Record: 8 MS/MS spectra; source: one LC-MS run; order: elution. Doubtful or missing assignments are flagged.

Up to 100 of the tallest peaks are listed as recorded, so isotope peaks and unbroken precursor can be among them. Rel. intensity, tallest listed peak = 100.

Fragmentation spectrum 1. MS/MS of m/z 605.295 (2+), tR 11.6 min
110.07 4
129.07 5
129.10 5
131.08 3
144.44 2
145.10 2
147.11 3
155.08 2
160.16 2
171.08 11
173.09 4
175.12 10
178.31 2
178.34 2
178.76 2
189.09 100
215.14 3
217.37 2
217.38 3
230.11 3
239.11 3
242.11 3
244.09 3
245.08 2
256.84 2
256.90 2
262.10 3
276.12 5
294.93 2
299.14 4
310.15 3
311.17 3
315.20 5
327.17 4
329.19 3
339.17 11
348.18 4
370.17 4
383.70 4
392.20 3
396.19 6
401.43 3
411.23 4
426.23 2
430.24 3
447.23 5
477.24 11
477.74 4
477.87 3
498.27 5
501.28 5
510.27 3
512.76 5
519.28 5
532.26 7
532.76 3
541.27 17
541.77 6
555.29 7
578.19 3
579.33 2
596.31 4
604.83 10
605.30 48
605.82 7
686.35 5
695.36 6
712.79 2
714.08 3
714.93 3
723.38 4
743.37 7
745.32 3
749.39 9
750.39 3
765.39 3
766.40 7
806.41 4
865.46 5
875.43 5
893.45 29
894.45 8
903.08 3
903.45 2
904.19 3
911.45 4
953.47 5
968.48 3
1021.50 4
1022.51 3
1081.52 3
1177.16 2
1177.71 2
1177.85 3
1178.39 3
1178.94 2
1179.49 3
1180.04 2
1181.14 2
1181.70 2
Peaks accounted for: nothing assigned
Leading candidate: unidentified

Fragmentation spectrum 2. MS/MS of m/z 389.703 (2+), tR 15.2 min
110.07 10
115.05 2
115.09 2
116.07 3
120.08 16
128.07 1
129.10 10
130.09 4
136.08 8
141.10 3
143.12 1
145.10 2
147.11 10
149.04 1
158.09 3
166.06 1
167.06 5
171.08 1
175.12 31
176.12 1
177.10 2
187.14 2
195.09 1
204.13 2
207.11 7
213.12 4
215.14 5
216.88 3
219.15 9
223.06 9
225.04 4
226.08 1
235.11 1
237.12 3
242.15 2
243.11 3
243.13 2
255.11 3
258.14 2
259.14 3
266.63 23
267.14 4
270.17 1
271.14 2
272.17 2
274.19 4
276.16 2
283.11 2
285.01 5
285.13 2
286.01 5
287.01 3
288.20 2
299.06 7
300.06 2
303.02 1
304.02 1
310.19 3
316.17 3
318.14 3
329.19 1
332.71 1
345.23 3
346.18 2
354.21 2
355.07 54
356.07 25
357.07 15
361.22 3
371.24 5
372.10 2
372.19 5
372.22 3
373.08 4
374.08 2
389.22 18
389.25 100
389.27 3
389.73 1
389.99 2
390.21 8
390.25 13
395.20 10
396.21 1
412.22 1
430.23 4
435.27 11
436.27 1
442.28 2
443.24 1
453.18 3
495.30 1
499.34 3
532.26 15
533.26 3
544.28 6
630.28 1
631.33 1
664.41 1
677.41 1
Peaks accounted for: nothing assigned
Leading candidate: no reliable match

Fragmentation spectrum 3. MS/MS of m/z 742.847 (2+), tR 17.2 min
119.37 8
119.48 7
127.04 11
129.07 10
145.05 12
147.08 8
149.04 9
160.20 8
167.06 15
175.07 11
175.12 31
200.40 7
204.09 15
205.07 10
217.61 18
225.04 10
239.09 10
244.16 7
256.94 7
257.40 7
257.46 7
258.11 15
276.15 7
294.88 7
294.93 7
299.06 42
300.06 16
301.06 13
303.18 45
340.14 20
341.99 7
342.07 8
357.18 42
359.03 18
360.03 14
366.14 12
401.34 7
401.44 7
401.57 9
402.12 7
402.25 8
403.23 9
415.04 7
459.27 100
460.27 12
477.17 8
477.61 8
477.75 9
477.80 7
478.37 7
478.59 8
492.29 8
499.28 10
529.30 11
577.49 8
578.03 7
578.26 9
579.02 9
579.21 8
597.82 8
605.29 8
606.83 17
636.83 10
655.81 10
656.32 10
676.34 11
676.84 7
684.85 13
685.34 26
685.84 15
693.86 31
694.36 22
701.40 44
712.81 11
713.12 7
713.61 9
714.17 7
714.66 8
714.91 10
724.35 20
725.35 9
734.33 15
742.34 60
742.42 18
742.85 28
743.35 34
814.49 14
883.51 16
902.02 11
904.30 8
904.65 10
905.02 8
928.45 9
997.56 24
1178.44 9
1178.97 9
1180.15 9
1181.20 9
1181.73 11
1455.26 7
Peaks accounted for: nothing assigned
Leading candidate: unknown

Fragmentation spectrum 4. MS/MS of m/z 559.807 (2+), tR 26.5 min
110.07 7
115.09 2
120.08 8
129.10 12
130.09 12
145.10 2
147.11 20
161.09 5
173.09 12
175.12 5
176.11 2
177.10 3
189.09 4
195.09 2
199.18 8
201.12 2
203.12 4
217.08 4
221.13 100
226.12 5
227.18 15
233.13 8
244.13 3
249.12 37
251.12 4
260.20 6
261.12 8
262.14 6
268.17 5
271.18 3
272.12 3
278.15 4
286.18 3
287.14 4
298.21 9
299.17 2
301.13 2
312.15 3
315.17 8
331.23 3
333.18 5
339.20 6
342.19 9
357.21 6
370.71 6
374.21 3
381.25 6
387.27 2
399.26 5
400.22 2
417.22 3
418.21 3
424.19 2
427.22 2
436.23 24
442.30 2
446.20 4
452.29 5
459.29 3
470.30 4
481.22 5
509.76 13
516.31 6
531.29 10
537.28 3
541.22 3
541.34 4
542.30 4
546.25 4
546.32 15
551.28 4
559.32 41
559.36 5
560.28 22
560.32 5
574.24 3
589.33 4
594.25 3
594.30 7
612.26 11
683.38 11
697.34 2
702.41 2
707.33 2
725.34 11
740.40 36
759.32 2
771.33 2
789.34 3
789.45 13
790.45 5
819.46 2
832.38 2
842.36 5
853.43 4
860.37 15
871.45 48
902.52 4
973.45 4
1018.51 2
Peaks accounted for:
147.11  y(1)
589.33  y(4)
702.41  y(5)
789.45  y(6)
902.52  y(7)
217.08  b(2)
129.10  y(1)-18
130.09  y(1)-17
201.12  y(2)-17
312.15  b(3)-18
189.09  a(2)
790.45  y(6)+i
Leading candidate: DTISIK(+114.04)EAK
Certainty: fair, 80%

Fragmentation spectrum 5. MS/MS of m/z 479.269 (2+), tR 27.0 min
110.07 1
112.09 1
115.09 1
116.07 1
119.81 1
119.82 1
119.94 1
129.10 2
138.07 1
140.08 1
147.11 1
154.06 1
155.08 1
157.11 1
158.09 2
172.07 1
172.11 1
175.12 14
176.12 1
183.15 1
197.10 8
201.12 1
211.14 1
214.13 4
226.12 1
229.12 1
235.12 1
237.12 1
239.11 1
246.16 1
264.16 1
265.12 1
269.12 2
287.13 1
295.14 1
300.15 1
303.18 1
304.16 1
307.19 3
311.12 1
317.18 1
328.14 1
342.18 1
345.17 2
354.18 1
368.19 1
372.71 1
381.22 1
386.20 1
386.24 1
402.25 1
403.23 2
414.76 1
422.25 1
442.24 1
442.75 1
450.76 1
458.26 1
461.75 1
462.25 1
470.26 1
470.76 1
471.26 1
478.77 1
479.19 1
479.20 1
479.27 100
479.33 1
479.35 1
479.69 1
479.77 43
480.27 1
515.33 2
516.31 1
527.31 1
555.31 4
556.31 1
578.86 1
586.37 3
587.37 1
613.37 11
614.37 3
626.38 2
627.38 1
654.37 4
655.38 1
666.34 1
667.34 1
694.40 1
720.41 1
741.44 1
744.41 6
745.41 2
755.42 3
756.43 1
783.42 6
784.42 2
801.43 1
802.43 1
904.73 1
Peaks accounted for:
175.12  y(1)
304.16  y(2)
403.23  y(3)
516.31  y(4)
613.37  y(5)
307.19  y(5)(2+)
744.41  y(6)
372.71  y(6)(2+)
450.76  y(7)(2+)
214.13  b(2)
345.17  b(3)
555.31  b(5)
654.37  b(6)
783.42  b(7)
157.11  y(1)-18
158.09  y(1)-17
287.13  y(2)-17
386.20  y(3)-17
442.24  y(7)-17(2+)
197.10  b(2)-17
328.14  b(3)-17
317.18  a(3)
527.31  a(5)
626.38  a(6)
755.42  a(7)
470.26  parent-18(2+)
470.76  parent-17(2+)
479.27  parent(2+)
183.15  int(PI-28)
201.12  int(VE-28)
211.14  int(PI)
229.12  int(VE)
342.18  int(MPI)
112.09  Imm-R-17
176.12  y(1)+i
442.75  y(7)-17(2+)+i
471.26  parent-17(2+)+i
556.31  b(5)+i
614.37  y(5)+i
627.38  a(6)+i
655.38  b(6)+i
745.41  y(6)+i
756.43  a(7)+i
784.42  b(7)+i
Leading candidate: GRMPIVER
Certainty: good, 95%
Modifications: none
Chemical formula: C40H72N14O11S
Bond coverage: 7 of 7

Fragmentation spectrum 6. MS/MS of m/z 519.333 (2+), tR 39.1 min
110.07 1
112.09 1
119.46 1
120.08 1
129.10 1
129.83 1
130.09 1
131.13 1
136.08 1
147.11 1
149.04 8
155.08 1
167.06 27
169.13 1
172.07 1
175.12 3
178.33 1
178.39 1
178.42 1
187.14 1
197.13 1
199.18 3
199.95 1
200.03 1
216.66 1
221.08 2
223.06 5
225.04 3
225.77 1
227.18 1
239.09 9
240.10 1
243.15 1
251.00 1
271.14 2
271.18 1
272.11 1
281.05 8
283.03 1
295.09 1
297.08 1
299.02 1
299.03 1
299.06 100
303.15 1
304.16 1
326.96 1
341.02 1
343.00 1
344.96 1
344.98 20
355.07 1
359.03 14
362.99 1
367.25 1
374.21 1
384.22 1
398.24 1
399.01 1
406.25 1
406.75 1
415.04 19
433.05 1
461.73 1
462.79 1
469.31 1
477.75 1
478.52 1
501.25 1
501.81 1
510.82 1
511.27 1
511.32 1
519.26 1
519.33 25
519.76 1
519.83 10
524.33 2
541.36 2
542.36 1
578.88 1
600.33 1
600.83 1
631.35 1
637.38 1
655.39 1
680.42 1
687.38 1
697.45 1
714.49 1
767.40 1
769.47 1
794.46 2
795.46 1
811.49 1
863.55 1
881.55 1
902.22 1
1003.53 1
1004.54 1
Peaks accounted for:
175.12  y(1)
541.36  y(4)
271.18  y(4)(2+)
697.45  y(6)
811.49  y(7)
406.25  y(7)(2+)
462.79  y(8)(2+)
227.18  b(2)
398.24  b(4)
863.55  b(8)
524.33  y(4)-17
680.42  y(6)-17
794.46  y(7)-17
199.18  a(2)
510.82  parent-17(2+)
519.33  parent(2+)
112.09  Imm-R-17
406.75  y(7)(2+)+i
511.32  parent-17(2+)+i
519.83  parent(2+)+i
542.36  y(4)+i
795.46  y(7)-17+i
Leading candidate: LINGVPLRR
Certainty: good, 85%
Modifications: none
Chemical formula: C46H84N16O11
Bond coverage: 6 of 8

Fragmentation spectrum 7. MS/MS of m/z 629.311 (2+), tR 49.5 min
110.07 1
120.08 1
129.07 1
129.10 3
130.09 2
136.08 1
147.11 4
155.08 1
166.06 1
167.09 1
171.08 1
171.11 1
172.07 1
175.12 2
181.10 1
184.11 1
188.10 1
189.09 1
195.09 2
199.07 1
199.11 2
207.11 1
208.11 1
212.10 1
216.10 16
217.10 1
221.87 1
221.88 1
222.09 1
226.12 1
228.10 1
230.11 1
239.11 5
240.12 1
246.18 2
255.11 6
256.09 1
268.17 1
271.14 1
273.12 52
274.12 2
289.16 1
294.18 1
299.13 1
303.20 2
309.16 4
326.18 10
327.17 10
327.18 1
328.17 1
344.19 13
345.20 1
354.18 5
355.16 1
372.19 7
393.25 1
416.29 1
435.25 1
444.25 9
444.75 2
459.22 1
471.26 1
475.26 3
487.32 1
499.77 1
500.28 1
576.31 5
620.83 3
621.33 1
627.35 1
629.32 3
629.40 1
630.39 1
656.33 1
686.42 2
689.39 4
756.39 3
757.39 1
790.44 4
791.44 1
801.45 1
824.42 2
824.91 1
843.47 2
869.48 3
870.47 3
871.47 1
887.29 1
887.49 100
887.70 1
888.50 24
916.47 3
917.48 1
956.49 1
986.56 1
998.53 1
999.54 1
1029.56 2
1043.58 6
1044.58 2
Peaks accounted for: nothing assigned
Leading candidate: no confident match
Seems to contain ions of: TNGVPTLTSVNR/2 at m/z 629.84, with y(1) 175.12, b(2) 216.10, b(3) 273.12, y(2) 289.16, b(4) 372.19, y(4) 475.26, y(5) 576.31, y(6) 689.39, y(7) 790.44, y(8) 887.49, y(9) 986.56, y(10) 1043.58

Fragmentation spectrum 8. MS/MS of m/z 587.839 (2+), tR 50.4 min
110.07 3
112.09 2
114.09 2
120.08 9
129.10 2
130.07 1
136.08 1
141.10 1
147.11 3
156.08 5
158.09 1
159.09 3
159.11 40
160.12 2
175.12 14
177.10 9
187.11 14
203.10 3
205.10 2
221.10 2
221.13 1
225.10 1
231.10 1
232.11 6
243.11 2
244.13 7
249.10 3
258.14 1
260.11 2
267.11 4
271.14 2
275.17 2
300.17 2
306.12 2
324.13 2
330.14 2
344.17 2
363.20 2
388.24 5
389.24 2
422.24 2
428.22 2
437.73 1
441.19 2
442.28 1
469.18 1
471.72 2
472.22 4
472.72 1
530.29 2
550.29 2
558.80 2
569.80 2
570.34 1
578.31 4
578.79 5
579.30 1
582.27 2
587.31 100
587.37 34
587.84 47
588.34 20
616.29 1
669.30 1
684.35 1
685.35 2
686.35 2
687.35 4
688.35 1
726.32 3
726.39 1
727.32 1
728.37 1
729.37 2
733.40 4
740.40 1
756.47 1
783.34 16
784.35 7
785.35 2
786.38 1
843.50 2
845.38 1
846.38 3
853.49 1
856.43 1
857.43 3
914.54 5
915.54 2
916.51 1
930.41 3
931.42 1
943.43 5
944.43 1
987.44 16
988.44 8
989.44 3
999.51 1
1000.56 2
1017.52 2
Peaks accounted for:
175.12  y(1)
733.40  y(6)
187.11  b(2)
442.28  b(4)
740.40  b(7)
853.49  b(8)
1000.56  b(9)
158.09  y(1)-17
159.11  a(2)
587.84  parent(2+)
112.09  Imm-R-17
120.08  Imm-F
160.12  a(2)+i
588.34  parent(2+)+i
Leading candidate: VSVRPSNIFR
Certainty: tentative, 45%

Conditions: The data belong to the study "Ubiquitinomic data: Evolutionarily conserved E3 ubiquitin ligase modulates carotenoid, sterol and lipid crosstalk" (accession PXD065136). Organism: Phaffia rhodozyma. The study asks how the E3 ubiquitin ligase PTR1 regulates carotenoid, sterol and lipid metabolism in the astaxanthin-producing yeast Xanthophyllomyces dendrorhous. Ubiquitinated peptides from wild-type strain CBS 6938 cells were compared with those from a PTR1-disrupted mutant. Sample details: strain: CBS 6938; genotype: wild type; material: cells; time: 12 h culture; extract: K-ε-GG ubiquitin remnant peptide enrichment. The proteins underwent trypsin digestion. Fragmentation: HCD; instrument: Q Exactive HF-X.